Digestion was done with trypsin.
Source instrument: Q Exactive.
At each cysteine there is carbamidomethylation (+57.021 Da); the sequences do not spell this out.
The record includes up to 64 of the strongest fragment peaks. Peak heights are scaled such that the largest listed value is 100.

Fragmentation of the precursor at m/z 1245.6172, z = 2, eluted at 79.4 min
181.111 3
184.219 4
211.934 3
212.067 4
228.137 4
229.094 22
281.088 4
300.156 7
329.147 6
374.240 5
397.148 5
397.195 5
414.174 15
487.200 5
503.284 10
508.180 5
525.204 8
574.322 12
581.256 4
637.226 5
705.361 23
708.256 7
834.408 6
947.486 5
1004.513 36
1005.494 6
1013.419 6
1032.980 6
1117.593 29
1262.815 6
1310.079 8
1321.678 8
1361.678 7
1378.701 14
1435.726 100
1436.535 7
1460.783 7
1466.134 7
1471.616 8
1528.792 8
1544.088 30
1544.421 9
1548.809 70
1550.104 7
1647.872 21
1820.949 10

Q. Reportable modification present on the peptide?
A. No reportable modification.

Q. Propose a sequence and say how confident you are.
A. NNNAQEATVIGGGFIGLEMAENLK [99%]

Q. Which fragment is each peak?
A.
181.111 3 unassigned
184.219 4 unassigned
211.934 3 unassigned
212.067 4 b2-NH3
228.137 4 unassigned
229.094 22 b2
281.088 4 unassigned
300.156 7 GLE internal
329.147 6 AQE internal
374.240 5 y3
397.148 5 b4-NH3
397.195 5 unassigned
414.174 15 b4
487.200 5 unassigned
503.284 10 y4
508.180 5 unassigned
525.204 8 b5-NH3
574.322 12 y5
581.256 4 unassigned
637.226 5 unassigned
705.361 23 y6
708.256 7 unassigned
834.408 6 y7
947.486 5 y8
1004.513 36 y9
1005.494 6 unassigned
1013.419 6 unassigned
1032.980 6 unassigned
1117.593 29 y10
1262.815 6 unassigned
1310.079 8 unassigned
1321.678 8 y12
1361.678 7 y13-NH3
1378.701 14 y13
1435.726 100 y14
1436.535 7 unassigned
1460.783 7 unassigned
1466.134 7 unassigned
1471.616 8 unassigned
1528.792 8 unassigned
1544.088 30 unassigned
1544.421 9 unassigned
1548.809 70 y15
1550.104 7 unassigned
1647.872 21 y16
1820.949 10 unassigned

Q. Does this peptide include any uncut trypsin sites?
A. Zero.